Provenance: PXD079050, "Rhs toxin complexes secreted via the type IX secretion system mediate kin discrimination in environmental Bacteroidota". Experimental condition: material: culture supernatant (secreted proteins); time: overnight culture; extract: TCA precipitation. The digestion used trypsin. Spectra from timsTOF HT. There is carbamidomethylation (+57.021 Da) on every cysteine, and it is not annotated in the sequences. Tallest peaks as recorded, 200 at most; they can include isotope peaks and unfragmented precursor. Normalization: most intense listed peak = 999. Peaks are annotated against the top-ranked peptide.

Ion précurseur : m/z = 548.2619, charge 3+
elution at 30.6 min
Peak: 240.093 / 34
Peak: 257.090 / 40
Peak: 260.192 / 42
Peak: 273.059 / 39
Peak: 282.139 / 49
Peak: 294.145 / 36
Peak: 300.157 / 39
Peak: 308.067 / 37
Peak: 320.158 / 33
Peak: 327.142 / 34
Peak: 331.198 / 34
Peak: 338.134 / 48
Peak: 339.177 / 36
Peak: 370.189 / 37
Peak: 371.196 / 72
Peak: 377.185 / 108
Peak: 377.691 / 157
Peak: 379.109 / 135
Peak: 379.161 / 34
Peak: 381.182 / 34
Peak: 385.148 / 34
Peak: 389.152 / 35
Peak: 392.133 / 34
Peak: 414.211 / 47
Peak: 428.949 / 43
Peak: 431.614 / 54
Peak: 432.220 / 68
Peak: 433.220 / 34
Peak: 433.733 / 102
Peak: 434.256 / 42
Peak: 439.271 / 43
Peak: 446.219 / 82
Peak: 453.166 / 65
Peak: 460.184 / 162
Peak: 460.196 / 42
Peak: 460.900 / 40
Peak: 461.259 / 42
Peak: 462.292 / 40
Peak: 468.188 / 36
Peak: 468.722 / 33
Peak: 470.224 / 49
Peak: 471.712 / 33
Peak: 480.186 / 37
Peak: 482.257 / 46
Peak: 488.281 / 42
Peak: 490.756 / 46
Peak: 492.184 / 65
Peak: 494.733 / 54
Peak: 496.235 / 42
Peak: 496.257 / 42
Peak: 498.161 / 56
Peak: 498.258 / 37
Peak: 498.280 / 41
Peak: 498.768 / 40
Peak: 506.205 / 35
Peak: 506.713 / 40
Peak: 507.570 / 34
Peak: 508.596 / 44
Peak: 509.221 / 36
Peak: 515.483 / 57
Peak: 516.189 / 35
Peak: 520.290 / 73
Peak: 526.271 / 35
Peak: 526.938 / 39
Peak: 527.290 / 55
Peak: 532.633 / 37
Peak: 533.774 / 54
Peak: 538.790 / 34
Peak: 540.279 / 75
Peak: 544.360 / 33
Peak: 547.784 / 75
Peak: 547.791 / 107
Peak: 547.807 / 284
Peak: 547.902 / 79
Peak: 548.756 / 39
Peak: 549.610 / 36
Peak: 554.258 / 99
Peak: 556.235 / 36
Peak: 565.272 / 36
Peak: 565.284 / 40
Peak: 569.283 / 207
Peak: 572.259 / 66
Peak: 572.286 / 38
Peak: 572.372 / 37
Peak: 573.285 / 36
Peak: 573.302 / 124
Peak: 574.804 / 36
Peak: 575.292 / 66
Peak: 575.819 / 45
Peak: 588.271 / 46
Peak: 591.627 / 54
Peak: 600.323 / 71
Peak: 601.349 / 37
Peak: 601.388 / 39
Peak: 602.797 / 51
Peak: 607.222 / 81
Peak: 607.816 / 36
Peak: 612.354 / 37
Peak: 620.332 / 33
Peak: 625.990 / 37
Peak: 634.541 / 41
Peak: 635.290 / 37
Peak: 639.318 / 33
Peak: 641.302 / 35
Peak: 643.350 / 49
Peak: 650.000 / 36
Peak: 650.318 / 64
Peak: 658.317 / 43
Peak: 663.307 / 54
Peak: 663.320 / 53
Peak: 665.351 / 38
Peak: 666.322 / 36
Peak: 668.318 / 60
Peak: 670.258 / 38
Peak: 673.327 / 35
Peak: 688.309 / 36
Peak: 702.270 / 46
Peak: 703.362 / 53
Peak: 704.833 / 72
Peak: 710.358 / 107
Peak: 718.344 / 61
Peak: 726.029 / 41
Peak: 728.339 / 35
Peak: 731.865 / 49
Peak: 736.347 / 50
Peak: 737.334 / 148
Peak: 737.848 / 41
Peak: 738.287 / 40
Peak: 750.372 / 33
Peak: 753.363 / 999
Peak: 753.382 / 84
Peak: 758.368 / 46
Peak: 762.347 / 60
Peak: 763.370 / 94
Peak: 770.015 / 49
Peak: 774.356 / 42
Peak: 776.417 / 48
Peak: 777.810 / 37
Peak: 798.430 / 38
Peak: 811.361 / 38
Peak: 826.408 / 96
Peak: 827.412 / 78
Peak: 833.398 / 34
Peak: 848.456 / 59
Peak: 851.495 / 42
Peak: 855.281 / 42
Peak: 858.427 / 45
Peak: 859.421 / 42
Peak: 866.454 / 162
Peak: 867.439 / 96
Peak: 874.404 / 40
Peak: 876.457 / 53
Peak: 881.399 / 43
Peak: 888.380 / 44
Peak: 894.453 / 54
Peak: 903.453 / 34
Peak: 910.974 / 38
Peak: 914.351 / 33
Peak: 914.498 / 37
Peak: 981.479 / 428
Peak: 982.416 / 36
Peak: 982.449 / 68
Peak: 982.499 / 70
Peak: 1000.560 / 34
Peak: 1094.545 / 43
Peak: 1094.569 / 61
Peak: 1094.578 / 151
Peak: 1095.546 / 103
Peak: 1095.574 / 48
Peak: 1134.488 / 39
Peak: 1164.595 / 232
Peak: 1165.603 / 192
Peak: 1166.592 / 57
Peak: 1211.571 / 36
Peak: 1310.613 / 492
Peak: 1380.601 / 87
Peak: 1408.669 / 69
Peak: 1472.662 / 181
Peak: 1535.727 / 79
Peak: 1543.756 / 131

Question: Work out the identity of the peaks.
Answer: 432.220: y_3 +EQR, 569.283: y_4 +H, 753.363: y_6 +PS, 377.185: y_6++, 866.454: y_7 +L, 433.733: y_7++, 981.479: y_8 +D, 1094.569: y_9 +I, 663.320: y_11++ +CA, 1472.662: y_12 +M[Oxidation], 1211.571: b_11, 414.211: y_3-H2O, 736.347: y_6-NH3, 848.456: y_7-H2O, 538.790: y_9-H2O++, 1408.669: y_12-CH4SO, 300.157: int(AID), 379.109: int(M[Oxidation]CA), 460.184: int(CAID), 433.220: y_3 M+1, 1095.574: y_9 M+1

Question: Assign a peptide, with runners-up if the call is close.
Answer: GLM[Oxidation]CAIDLPSHEQR
Reliability: confident, 99%
Alternatives: -

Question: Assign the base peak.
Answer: The peak at m/z 753.363 is assigned to y_6, which represents the last 6 residues (PSHEQR), charge 1+.